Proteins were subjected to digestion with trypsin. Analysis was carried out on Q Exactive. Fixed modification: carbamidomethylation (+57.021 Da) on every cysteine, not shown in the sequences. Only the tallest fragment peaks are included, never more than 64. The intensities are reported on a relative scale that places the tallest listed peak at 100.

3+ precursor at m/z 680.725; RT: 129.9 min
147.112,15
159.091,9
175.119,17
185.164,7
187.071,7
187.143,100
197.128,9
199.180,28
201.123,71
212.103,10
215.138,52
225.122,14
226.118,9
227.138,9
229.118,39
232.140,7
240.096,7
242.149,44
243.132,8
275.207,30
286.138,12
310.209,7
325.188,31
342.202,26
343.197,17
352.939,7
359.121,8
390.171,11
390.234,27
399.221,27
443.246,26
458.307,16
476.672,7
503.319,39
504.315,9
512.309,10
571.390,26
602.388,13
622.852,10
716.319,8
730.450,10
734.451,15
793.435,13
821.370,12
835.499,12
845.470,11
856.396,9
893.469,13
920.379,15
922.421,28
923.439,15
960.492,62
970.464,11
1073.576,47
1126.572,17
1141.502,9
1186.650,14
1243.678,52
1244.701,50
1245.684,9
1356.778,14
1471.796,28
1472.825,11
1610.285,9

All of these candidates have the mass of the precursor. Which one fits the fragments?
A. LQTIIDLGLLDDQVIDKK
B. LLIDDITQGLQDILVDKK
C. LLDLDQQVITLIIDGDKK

A.

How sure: secure
What each peak is:
147.112 → y1 +K
275.207 → y2 +K
390.234 → y3 +D
503.319 → y4 +I
602.388 → y5 +V
730.450 → y6 +Q
845.470 → y7 +D
960.492 → y8 +D
1073.576 → y9 +L
1186.650 → y10 +L
1243.678 → y11 +G
1356.778 → y12 +L
1471.796 → y13 +D
242.149 → b2 +LQ
343.197 → b3 +T
225.122 → b2-NH3
325.188 → b3-H2O
286.138 → DLG internal
342.202 → IID internal
359.121 → DDQ internal
399.221 → IDLG internal
443.246 → TIID internal